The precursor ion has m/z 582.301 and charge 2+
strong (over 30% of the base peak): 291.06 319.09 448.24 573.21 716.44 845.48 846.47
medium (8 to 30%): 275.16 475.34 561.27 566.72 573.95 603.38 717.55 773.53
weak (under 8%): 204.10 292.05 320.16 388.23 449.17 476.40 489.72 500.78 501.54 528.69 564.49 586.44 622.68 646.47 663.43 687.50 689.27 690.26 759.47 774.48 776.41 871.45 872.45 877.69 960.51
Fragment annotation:
y2 +GK	204.10
y3 +A	275.16
y4 +L	388.23
y5 +S	475.34
y6 +Q	603.38
y7 +L	716.44
y8 +E	845.48
b2 +(+26.02)-YE	319.09
b3 +E	448.24
b4 +L	561.27
b5 +Q	689.27
b6 +S	776.41
b8 +LA	960.51
b6-NH3	759.47
b7-H2O	871.45
a2	291.06
prec-H2O²⁺	573.21
b3 13C	449.17
y5 13C	476.40
y7 13C	717.55
y8 13C	846.47
Sequences that fit:
1) (+26.02)-YEELQSLAGK - 0.75
Neutral mass: 1162.587 Da

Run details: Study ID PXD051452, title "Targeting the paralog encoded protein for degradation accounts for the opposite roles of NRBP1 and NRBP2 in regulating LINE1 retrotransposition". The sample was sourced from Homo sapiens. Proteins were proteolysed with trypsin. Fragment masses are of low resolution, good to about 0.5 m/z.